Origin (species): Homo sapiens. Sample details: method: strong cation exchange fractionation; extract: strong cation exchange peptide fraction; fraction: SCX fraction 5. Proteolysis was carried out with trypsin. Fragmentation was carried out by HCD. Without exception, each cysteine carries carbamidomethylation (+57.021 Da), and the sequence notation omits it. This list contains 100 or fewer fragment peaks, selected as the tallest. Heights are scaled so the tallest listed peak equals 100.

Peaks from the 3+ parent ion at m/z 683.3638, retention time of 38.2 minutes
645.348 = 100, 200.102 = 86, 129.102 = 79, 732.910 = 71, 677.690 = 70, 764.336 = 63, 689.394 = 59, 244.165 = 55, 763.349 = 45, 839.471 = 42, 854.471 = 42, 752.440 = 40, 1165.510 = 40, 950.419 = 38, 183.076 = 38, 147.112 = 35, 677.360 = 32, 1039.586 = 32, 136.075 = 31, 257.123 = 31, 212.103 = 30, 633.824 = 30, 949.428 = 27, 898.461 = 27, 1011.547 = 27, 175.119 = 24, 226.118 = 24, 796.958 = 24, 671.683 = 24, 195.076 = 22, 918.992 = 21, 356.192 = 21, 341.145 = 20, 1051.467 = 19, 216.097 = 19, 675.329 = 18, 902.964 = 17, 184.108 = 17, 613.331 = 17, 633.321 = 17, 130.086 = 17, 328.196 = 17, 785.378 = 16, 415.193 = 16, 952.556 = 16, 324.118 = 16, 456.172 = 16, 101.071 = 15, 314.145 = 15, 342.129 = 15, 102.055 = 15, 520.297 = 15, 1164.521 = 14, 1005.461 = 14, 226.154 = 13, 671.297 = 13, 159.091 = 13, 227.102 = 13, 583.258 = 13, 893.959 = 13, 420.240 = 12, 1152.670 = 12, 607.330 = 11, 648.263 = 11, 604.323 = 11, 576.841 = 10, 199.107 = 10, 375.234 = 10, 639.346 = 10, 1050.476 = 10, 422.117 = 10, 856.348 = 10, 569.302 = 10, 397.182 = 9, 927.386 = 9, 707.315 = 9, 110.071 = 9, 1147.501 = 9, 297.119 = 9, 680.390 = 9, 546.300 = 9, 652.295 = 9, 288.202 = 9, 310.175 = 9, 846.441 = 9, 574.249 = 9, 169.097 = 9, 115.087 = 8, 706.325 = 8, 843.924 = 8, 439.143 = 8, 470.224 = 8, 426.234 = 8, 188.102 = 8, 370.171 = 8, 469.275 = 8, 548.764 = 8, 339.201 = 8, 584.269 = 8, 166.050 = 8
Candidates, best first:
#1 NPEDKSPQLSLSPRPASPK (0.99)
Chemical formula: C88H146N26O30
Monoisotopic mass: 2047.0698 Da
Matched intensity: 51%
Cleavages seen: 14 of 18
From protein: Protein Wiz (WIZ, O95785)
Residues: 1001-1019
Protein's organism: Homo sapiens
Measured neutral mass: 2047.070 Da
Fragment ions: y18+++ (645.348) | y1-H2O (129.102) | y14++ (732.910) | p-NH3+++ (677.690) | y13++ (689.394) | y2 (244.165) | y8 (839.471) | y16++ (854.471) | y7 (752.440) | y1 (147.112) | p-H2O+++ (677.360) | y10 (1039.586) | b2 (212.103) | y15++ (796.958) | b2-NH3 (195.076) | y17++ (918.992) | b3 (341.145) | b17++ (902.964) | a2 (184.108) | y1-NH3 (130.086) | y6++ (328.196) | y9 (952.556) | b3-NH3 (324.118) | b4 (456.172) | Imm-Q (101.071) | PED internal (342.129) | Imm-E (102.055) | y10++ (520.297) | y2-H2O (226.154) | b6 (671.297) | b17-H2O++ (893.959) | y8++ (420.240) | y11 (1152.670) | y11++ (576.841) | y13-H2O++ (680.390) | b4-NH3 (439.143) | PEDK internal (470.224) | SPQL internal (426.234) | b10++ (548.764) | PQL internal (339.201) | b5 (584.269)